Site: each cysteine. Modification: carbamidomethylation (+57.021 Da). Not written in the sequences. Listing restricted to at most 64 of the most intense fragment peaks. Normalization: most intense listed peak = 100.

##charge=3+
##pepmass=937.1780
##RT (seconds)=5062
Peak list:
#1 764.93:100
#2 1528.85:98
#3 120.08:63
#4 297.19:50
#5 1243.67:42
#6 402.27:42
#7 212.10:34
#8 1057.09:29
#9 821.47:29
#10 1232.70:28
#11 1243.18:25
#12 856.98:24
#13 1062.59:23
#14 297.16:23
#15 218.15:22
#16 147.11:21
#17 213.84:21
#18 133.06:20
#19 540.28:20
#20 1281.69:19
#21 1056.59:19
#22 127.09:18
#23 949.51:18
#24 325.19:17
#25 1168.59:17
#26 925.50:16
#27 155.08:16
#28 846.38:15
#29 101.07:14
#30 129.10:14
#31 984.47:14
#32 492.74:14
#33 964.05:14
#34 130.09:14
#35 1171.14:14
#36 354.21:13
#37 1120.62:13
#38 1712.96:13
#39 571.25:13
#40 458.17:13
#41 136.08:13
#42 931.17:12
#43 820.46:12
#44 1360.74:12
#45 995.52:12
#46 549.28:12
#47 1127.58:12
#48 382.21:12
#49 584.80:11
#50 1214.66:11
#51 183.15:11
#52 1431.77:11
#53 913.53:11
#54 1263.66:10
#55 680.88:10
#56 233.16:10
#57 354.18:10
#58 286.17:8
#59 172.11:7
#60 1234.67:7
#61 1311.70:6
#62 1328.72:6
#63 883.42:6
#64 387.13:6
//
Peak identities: 147.11 [y1 +K] | 218.15 [y2 +A] | 402.27 [y4 +AL] | 820.46 [y7 +FRD] | 949.51 [y8 +E] | 1062.59 [y9 +I] | 1232.70 [y11 +GL] | 1360.74 [y12 +Q] | 680.88 [y12^2+] | 1528.85 [y14 +PA] | 764.93 [y14^2+] | 821.47 [y15^2+ +L] | 1712.96 [y16 +A] | 856.98 [y16^2+] | 913.53 [y17^2+ +I] | 964.05 [y18^2+ +T] | 1056.59 [y20^2+ +GQ] | 1120.62 [y21^2+ +Q] | 1171.14 [y22^2+ +T] | 1214.66 [y23^2+ +S] | 1243.18 [y24^2+ +G] | 155.08 [b2 +GP] | 212.10 [b3 +G] | 325.19 [b4 +L] | 382.21 [b5 +G] | 883.42 [b10] | 984.47 [b11 +T] | 1168.59 [b13 +IA] | 1281.69 [b14 +L] | 129.10 [y1-H2O] | 130.09 [y1-NH3] | 1234.67 [y24-NH3^2+] | 1263.66 [b14-H2O] | 127.09 [a2] | 297.19 [a4] | 354.21 [a5] | 931.17 [p-H2O^3+] | 286.17 [internal-TIA] | 297.16 [internal-PAQ] | 354.18 [internal-PAQG] | 101.07 [imm. Q] | 120.08 [imm. F] | 1057.09 [y20^2+ iso1] | 1243.67 [y24^2+ iso1]
Sequence: GPGLGSTQGQTIALPAQGLIEFRDALAK, very high
Chemical formula: C124H205N35O39; Calculated mass: 2808.5134 Da; Mass error: -0.4 ppm; Matched intensity: 80%; Cleavages seen: 20 of 27; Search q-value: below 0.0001; Protein's organism: Mus musculus; Stretches of unproven order: G1-P2, G9-Q10, P15-A16, G18-L19, F22-D24, A25-L26

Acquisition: The sample was sourced from Mus musculus. Recorded for this sample: material: brain lysate; extract: RNA pulldown eluate (biotin elution). Proteolytic enzyme: trypsin. MS/MS acquired on Q Exactive HF.